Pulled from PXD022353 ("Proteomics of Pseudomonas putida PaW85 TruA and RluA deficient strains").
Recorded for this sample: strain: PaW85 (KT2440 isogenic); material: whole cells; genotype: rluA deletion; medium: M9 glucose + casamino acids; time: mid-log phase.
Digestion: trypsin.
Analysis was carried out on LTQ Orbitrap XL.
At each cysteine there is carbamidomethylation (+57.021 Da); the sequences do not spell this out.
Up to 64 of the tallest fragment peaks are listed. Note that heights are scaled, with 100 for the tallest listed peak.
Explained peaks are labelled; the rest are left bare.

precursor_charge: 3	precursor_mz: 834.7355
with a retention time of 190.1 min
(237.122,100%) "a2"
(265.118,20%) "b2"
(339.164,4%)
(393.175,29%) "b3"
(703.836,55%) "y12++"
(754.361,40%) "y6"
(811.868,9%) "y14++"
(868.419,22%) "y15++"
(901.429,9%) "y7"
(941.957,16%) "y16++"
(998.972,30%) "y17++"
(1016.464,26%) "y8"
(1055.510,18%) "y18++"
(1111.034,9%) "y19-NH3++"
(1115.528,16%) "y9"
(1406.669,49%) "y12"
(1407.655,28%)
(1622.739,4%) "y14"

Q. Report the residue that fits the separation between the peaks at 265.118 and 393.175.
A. The gap amounts to 128.057; the matching residue is glutamine (Q) at residue mass 128.059.

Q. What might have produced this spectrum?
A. TYQLNFIDTPGHVDFTYEVSR
Match probability: 0.99

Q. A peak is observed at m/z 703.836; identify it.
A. Identity of m/z 703.836: y12++ - the last 12 residues (PGHVDFTYEVSR), charge 2+.

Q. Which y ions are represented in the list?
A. y6, y7, y8, y9, y12, y14, y15, y16, y17 and y18.

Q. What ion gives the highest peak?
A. The peak at m/z 237.122 is the ion a2, which here means the first 2 residues (TY), charge 1+, minus CO.